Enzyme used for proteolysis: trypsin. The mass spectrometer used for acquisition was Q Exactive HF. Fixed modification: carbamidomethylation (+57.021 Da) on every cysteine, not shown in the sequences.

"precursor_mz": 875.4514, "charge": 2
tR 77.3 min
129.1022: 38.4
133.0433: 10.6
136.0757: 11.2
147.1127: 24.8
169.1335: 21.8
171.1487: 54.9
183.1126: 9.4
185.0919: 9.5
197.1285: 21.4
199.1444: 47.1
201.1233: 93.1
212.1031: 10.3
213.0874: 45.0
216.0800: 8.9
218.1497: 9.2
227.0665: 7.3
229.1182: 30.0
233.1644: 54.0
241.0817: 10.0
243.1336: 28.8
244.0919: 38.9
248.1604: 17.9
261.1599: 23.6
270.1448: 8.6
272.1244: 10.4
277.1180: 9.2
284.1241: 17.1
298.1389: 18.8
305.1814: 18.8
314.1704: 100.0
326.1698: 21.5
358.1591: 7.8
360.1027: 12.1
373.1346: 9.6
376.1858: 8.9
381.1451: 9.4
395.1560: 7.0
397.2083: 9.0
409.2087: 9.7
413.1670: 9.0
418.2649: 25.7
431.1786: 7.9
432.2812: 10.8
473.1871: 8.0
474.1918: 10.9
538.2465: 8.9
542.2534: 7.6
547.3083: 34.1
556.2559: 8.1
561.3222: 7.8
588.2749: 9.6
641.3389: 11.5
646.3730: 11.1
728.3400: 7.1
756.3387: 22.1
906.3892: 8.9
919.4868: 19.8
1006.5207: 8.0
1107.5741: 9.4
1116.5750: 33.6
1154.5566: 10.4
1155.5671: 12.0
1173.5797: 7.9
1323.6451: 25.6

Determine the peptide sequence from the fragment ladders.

Precursor m/z 875.4514, charge 2+, neutral mass 1748.888 Da.

Stepping through the y ions from the C-terminus, beginning from water plus a proton (19.018):
y1 147.1127: +128.0949 = K
y2 218.1497: +71.0370 = A
y3 305.1814: +87.0317 = S
y4 418.2649: +113.0835 = L/I
y5 547.3083: +129.0434 = E
y6 646.3730: +99.0647 = V
y8 919.4868: +273.1138 = a gap consistent with C(+57.02) + L/I, or S + W
y9 1006.5207: +87.0339 = S
y10 1107.5741: +101.0534 = T
y12 1323.6451: +216.0710 = a gap consistent with D + T, or E + S
MH+ exceeds the last y ion by 426.25, corresponding to a gap (residues unknown)

Stepping through the b ions from the N-terminus, beginning from a proton (1.007):
b2 199.1444: +198.1371 = a mass that would fit V + V
b3 314.1704: +115.0260 = D

The complement of y 1323.6451 lies 113.09 from b 314.1704: L/I

Partial sequence: {198.1371}DL{216.0710}TS{273.1138}VELSAK. L is written for L/I.

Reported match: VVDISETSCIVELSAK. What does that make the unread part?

VV accounts for the 198.1371 gap (calc. 198.137).
SE accounts for the 216.0710 gap (calc. 216.075).
C[Carbamidomethyl]I accounts for the 273.1138 gap (calc. 273.115).
The whole peptide comes to 1748.887 Da, against 1748.888 measured.

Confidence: secure
Identified fragments:
mz,ion
129.1022,y1-H2O
133.0433,immonium C(cam)
147.1127,y1
171.1487,a2
199.1444,b2
201.1233,y2-NH3
218.1497,y2
305.1814,y3
314.1704,b3
418.2649,y4
547.3083,y5
646.3730,y6
919.4868,y8
1006.5207,y9
1107.5741,y10
1323.6451,y12